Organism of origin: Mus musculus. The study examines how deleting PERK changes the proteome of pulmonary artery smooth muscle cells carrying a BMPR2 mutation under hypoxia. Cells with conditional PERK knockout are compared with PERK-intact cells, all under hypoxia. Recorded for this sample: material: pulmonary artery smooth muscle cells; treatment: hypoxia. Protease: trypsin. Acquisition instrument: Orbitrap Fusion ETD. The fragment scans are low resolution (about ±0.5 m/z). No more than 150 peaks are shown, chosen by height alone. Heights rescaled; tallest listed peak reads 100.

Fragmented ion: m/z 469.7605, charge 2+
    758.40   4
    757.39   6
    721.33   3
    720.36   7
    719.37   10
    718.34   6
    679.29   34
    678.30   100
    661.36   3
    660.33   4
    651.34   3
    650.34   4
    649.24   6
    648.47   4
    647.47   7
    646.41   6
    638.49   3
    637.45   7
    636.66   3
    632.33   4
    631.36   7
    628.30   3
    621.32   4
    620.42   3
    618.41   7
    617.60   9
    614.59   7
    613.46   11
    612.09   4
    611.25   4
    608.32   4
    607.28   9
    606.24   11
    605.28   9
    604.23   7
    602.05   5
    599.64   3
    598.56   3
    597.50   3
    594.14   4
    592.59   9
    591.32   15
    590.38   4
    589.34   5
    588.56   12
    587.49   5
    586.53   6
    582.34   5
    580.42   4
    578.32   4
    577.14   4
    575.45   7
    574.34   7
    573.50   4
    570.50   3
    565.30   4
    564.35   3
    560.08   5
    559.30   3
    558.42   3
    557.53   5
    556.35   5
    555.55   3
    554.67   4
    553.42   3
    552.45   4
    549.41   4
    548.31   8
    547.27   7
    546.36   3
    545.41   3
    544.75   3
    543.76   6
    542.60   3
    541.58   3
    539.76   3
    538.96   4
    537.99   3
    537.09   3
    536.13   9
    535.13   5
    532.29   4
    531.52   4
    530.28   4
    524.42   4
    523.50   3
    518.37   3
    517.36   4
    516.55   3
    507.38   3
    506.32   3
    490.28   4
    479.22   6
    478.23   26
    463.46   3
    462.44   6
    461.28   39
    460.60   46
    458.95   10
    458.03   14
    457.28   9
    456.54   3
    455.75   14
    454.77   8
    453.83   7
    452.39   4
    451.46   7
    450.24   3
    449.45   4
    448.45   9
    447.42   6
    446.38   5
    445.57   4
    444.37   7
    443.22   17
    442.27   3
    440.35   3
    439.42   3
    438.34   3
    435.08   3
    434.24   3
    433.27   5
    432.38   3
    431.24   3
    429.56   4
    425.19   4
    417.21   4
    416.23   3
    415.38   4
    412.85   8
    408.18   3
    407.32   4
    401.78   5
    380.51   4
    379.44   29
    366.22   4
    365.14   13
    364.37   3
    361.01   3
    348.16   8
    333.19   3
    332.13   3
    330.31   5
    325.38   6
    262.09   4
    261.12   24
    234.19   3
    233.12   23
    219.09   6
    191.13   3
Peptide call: FLSILCSR - 0.99
Molecular formula: C42H71N11O11S
Theoretical neutral mass: 937.5055 Da
Precursor mass error: +1.0 ppm
Share of listed intensity explained: 31%
Source protein: Annexin A4 (Anxa4, P97429)
Protein's organism: Mus musculus
Order not shown by the fragments: F1-L2, C6-R8
Labelled peaks:
233.12 a2
261.12 b2
348.16 b3
365.14 y3
366.22 y3 isotope
443.22 b4-H2O
444.37 b4-H2O isotope
460.60 parent-H2O++
478.23 y4
479.22 y4 isotope
556.35 b5-H2O
591.32 y5
678.30 y6
679.29 y6 isotope